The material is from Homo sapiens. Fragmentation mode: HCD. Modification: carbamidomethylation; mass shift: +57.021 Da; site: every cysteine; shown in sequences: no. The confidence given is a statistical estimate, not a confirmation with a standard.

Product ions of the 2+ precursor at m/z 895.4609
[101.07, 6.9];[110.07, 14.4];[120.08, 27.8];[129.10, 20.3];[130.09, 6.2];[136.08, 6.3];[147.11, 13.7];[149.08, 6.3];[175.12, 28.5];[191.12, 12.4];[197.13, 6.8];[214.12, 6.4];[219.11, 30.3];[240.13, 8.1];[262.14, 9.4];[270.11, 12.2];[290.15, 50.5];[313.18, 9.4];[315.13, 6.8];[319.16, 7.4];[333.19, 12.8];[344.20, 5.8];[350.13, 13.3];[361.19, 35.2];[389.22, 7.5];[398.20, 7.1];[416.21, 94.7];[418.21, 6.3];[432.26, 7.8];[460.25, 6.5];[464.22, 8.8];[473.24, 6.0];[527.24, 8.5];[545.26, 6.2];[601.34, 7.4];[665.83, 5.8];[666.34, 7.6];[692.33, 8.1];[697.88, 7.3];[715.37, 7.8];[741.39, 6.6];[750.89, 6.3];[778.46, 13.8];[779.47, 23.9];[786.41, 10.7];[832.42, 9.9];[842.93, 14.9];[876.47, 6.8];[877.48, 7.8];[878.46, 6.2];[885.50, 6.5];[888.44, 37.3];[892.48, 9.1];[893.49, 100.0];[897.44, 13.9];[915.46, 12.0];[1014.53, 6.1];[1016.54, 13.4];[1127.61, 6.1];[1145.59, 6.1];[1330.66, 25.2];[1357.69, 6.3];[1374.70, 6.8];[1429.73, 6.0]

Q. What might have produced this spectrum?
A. FAAAVGQEKPVFEPGDK
How sure: very high
Competing matches: n/a

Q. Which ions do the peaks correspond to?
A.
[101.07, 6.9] imm Q;[110.07, 14.4] none;[120.08, 27.8] imm F;[129.10, 20.3] y1-H2O;[130.09, 6.2] y1-NH3;[136.08, 6.3] none;[147.11, 13.7] y1;[149.08, 6.3] none;[175.12, 28.5] none;[191.12, 12.4] a2;[197.13, 6.8] internal-PV;[214.12, 6.4] internal-AAA;[219.11, 30.3] b2;[240.13, 8.1] none;[262.14, 9.4] y2;[270.11, 12.2] internal-PGD;[290.15, 50.5] b3;[313.18, 9.4] internal-AAAV;[315.13, 6.8] internal-GQE;[319.16, 7.4] y3;[333.19, 12.8] a4;[344.20, 5.8] internal-PVF;[350.13, 13.3] none;[361.19, 35.2] b4;[389.22, 7.5] none;[398.20, 7.1] y4-H2O;[416.21, 94.7] y4;[418.21, 6.3] none;[432.26, 7.8] a5;[460.25, 6.5] b5;[464.22, 8.8] none;[473.24, 6.0] internal-PVFE;[527.24, 8.5] y5-H2O;[545.26, 6.2] y5;[601.34, 7.4] none;[665.83, 5.8] y12++;[666.34, 7.6] y12++ isotope;[692.33, 8.1] y6;[697.88, 7.3] none;[715.37, 7.8] y13++;[741.39, 6.6] none;[750.89, 6.3] y14++;[778.46, 13.8] none;[779.47, 23.9] none;[786.41, 10.7] y15++;[832.42, 9.9] none;[842.93, 14.9] none;[876.47, 6.8] none;[877.48, 7.8] none;[878.46, 6.2] none;[885.50, 6.5] none;[888.44, 37.3] y8;[892.48, 9.1] none;[893.49, 100.0] none;[897.44, 13.9] none;[915.46, 12.0] none;[1014.53, 6.1] none;[1016.54, 13.4] y9;[1127.61, 6.1] none;[1145.59, 6.1] y10;[1330.66, 25.2] y12;[1357.69, 6.3] b13-NH3;[1374.70, 6.8] b13;[1429.73, 6.0] y13

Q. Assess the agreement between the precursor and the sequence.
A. With a calculated m/z of 895.4596, the error comes to +1.5 ppm.

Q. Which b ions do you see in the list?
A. b2, b3, b4, b5 and b13.